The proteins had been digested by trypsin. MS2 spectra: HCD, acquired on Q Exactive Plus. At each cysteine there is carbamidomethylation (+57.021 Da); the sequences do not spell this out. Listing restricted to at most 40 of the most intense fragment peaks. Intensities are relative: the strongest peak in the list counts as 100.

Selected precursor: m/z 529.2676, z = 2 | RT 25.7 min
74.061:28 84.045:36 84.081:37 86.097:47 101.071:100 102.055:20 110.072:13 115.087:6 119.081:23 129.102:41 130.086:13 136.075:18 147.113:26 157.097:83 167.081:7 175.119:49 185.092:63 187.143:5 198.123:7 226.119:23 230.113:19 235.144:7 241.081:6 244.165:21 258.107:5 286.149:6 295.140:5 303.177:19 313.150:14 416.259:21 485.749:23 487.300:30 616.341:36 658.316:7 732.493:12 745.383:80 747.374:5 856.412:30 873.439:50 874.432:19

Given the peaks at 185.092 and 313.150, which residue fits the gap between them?
It works out to 128.058, which fits glutamine (Q) (residue mass 128.059).

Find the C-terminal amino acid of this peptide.
R (arginine).

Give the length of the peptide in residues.
Its length is 9 residues.

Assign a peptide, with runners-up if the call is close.
1. SPQEEALQR 0.99

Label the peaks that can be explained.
{"84.045": "imm E-H2O", "86.097": "imm L/I", "101.071": "imm Q", "102.055": "imm E", "157.097": "a2", "167.081": "b2-H2O", "175.119": "y1", "185.092": "b2", "198.123": "int PQ-CO", "226.119": "int PQ", "230.113": "int QE-CO", "258.107": "int QE", "286.149": "y2-NH3", "295.140": "b3-H2O", "303.177": "y2", "313.150": "b3", "416.259": "y3", "485.749": "y8++", "487.300": "y4", "616.341": "y5", "745.383": "y6", "856.412": "y7-NH3", "873.439": "y7"}